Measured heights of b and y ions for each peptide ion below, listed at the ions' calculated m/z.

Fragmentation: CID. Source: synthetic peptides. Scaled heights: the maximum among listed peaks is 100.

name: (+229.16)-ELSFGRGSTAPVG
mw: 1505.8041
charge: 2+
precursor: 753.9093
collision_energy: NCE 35
Mz: [272.160,343.198,359.213,444.245,460.264,472.297,474.749,488.774,518.265,531.277,532.290,559.329,574.807,582.814,588.299,618.333,666.859,706.397,716.393,744.400,763.419,801.421,919.520,948.490,976.541,1035.522,1063.573,1148.606,1164.621,1235.658,1332.711]
rel: [18,3,37,7,12,22,2,4,5,4,7,22,5,33,3,81,94,14,100,18,9,17,9,20,2,45,3,52,8,46,5]
annotation: ["y3+","y4+","b1+","y5+","b6++","b2+","y10++","b7++","y11++","y6+","b8++","b3+","y12++","b9++","y7+","b10++","b11++","b4+","b12++","y8+","b5+","y9+","b6+","y10+","b7+","y11+","b8+","y12+","b9+","b10+","b11+"]

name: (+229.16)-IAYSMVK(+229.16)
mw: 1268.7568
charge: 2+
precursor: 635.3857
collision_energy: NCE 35
Mz: [343.254,376.276,414.291,464.262,475.344,577.355,606.385,664.387,693.417,795.427,856.480,894.496,927.517]
rel: [47,43,45,3,28,34,67,18,56,24,58,29,100]
annotation: ["b1+","y1+","b2+","y6++","y2+","b3+","y3+","b4+","y4+","b5+","y5+","b6+","y6+"]

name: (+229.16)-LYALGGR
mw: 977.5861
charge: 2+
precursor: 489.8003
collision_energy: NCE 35
Mz: [175.119,289.162,343.254,402.246,473.283,506.318,577.355,636.346,690.439,747.460,804.482]
rel: [24,11,58,16,34,39,66,100,69,37,51]
annotation: ["y1+","y3+","b1+","y4+","y5+","b2+","b3+","y6+","b4+","b5+","b6+"]

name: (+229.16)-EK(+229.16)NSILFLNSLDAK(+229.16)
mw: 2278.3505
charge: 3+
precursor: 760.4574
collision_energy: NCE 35
Mz: [358.739,359.213,376.276,415.760,447.313,459.276,495.295,515.818,562.340,572.361,625.371,645.895,675.424,681.913,702.437,716.471,725.429,782.451,802.974,830.514,859.516,876.499,917.030,917.546,952.548,961.080,989.583,1030.630,1143.714,1290.782,1362.819,1449.851]
rel: [7,24,59,15,15,7,5,7,66,24,7,12,66,12,22,34,17,5,68,7,100,10,7,10,37,88,10,7,12,10,24,5]
annotation: ["b2++","b1+","y1+","b3++","y2+","b4++","y7++","b5++","y3+","b6++","y9++","b7++","y4+","y10++","b8++","b2+","y11++","y12++","b10++","b3+","b11++","y6+","b12++","b4+","b13++","y13++","y7+","b5+","b6+","b7+","y10+","y11+"]

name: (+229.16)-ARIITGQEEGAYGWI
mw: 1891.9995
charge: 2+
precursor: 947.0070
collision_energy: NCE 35
Mz: [301.207,318.181,457.308,485.306,538.266,549.827,570.393,614.348,642.859,666.325,678.378,683.477,759.909,784.524,788.420,795.367,841.546,881.460,924.410,969.604,1098.647,1210.537,1227.689,1284.711,1355.748,1518.811,1575.833,1592.807]
rel: [3,2,3,3,1,10,3,17,29,3,54,10,54,6,100,2,5,64,6,9,13,2,15,5,19,8,14,1]
annotation: ["b1+","y2+","b2+","b7++","y4+","b8++","b3+","b9++","b10++","y6+","b11++","b4+","b12++","b5+","b13++","y7+","b6+","b14++","y8+","b7+","b8+","y11+","b9+","b10+","b11+","b12+","b13+","y14+"]

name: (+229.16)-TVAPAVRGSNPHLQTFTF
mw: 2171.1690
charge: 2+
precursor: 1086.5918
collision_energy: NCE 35
Mz: [331.218,430.286,501.323,591.843,598.376,624.804,640.370,643.309,669.413,708.899,752.389,756.393,765.441,768.482,787.907,829.470,836.434,871.952,879.994,893.452,921.487,924.583,953.528,981.604,990.504,1004.052,1068.636,1104.547,1182.679,1191.579,1248.601,1279.732,1404.702,1416.791,1503.770,1529.875,1574.807,1657.934,1671.860,1742.897,1841.966]
rel: [6,17,37,8,3,2,4,3,8,45,1,6,52,10,3,87,4,5,30,12,31,10,100,24,41,65,38,3,56,2,8,9,11,19,3,16,1,2,41,15,9]
annotation: ["b1+","b2+","b3+","b10++","b4+","y11++","b11++","y5+","b5+","b12++","y13++","y6+","b13++","b6+","y14++","b14++","y15++","y16++","b15++","y7+","y17++","b7+","b16++","b8+","y8+","b17++","b9+","y9+","b10+","y10+","y11+","b11+","y12+","b12+","y13+","b13+","y14+","b14+","y15+","y16+","y17+"]

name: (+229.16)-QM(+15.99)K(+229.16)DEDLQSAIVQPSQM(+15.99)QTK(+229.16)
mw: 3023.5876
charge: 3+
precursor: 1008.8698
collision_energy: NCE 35
Mz: [376.276,477.323,489.278,532.784,553.799,596.813,605.382,611.313,646.348,731.884,738.408,752.417,775.400,810.919,862.522,867.461,880.476,902.495,916.995,960.009,967.508,977.549,981.024,1029.551,1064.561,1073.067,1137.096,1192.619,1210.614,1221.619,1274.643,1291.688,1325.167,1334.703,1404.772,1462.761,1475.809,1562.841,1620.830,1733.914,1803.984,1832.983,1961.041]
rel: [3,3,2,12,1,3,2,10,1,7,1,3,7,24,1,25,2,6,29,1,8,10,100,2,50,1,3,17,1,2,2,13,3,1,4,1,1,1,1,2,2,3,3]
annotation: ["y1+","y2+","b4++","y7++","b5++","y8++","y3+","b6++","y9++","b8++","y11++","y4+","b9++","b10++","b3+","b11++","y5+","y14++","b12++","y15++","y6+","b4+","b13++","b14++","y7+","b15++","b16++","y8+","b17++","b6+","b18++","y9+","b19++","b7+","y10+","b8+","y11+","y12+","b10+","b11+","y14+","b12+","b13+"]

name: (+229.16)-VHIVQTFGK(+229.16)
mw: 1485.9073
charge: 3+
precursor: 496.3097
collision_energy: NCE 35
Mz: [217.152,290.686,329.239,339.729,341.210,376.276,403.758,405.240,433.297,454.282,454.774,466.298,527.816,556.327,579.382,580.366,678.450,681.413,806.509,809.472]
rel: [1,18,5,25,10,30,79,27,100,62,35,15,27,15,30,47,45,39,5,10]
annotation: ["y2++","y3++","b1+","b4++","y4++","y1+","b5++","y5++","y2+","b6++","y6++","b2+","b7++","b8++","b3+","y3+","b4+","y4+","b5+","y5+"]

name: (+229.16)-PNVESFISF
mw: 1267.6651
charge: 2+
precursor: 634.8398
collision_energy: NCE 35
Mz: [253.118,366.202,441.266,513.271,540.334,600.303,669.377,729.345,756.409,903.477,1016.561,1103.593]
rel: [40,7,5,5,5,7,7,2,5,33,100,5]
annotation: ["y2+","y3+","b2+","y4+","b3+","y5+","b4+","y6+","b5+","b6+","b7+","b8+"]